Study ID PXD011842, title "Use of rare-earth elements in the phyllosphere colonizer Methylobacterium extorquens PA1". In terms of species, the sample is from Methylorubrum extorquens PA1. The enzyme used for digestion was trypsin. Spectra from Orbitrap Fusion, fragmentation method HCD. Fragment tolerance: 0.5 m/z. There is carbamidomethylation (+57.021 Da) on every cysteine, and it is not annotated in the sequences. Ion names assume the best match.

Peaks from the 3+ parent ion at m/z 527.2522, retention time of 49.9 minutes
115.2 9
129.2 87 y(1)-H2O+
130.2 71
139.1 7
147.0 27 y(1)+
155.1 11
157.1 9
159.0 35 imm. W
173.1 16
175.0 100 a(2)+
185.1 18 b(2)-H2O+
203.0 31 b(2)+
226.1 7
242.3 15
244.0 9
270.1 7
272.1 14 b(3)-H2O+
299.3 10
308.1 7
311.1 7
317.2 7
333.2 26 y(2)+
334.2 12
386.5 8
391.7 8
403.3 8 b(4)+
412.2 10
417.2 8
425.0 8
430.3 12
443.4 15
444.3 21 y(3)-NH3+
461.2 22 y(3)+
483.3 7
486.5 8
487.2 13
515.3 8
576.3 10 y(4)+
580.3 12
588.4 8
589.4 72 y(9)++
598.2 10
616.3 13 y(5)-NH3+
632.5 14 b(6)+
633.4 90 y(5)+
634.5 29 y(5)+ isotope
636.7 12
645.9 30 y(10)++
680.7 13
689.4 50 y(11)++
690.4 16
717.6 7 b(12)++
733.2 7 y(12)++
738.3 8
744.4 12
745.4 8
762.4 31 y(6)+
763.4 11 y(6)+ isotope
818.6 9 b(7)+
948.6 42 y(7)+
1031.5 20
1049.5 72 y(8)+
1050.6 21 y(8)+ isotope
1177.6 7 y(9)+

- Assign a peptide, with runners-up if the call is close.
  DSSLKTWEGDQWK - 99%